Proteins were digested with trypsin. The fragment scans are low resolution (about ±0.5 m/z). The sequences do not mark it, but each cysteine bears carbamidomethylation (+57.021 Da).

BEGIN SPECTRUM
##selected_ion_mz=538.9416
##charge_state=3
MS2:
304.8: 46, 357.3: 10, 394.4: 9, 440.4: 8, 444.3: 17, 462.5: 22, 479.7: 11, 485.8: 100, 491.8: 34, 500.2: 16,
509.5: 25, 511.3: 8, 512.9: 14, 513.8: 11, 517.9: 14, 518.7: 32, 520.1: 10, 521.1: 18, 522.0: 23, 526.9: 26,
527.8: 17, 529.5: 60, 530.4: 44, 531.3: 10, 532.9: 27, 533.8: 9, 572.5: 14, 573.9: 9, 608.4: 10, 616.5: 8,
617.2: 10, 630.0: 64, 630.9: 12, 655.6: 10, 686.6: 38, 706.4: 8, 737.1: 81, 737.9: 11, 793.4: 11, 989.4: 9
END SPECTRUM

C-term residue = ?
K, lysine.

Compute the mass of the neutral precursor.
1613.803 Da, which is the difference m/z − 1.00728 multiplied by 3.

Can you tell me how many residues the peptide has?
15 residues long.

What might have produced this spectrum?
AATLDTYGVDPHQVK
Estimated confidence: 99%
Alternatives: n/a

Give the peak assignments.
[(737.1, "y13 2+"), (630.0, "y11 2+"), (304.8, "y5 2+"), (686.6, "y12 2+"), (491.8, "y13 3+"), (522.0, "y9 2+"), (512.9, "y9-H2O 2+"), (572.5, "y10 2+"), (793.4, "b8"), (357.3, "b4"), (608.4, "y5"), (511.3, "y4"), (706.4, "y6-NH3"), (440.4, "y8 2+")]

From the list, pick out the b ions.
b4 and b8.